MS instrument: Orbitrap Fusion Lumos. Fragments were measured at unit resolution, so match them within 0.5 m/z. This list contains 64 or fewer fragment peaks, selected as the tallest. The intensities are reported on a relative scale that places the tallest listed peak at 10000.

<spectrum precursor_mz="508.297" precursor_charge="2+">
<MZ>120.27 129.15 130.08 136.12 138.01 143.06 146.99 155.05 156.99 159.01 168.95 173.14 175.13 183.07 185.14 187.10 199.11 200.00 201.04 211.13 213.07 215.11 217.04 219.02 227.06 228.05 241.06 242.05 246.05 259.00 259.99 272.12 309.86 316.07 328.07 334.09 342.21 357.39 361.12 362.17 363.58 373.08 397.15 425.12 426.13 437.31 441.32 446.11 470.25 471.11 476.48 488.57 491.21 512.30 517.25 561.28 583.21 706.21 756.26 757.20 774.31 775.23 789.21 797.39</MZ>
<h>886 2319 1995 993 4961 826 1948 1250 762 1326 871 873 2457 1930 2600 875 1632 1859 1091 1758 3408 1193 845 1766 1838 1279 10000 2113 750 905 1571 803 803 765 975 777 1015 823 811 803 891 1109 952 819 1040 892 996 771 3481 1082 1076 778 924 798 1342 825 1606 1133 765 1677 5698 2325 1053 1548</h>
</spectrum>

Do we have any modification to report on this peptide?
Yes (oxidation on M2).

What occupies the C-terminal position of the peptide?
It is lysine (K).

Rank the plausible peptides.
AM[Oxidation]DVLPILK (confidence 99%)

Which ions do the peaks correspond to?
  146.99 y1
  219.02 b2
  259.99 y2
  316.07 b3-H2O
  334.09 b3
  373.08 y3
  470.25 y4
  471.11 y4 13C
  583.21 y5
  756.26 b7
  797.39 y7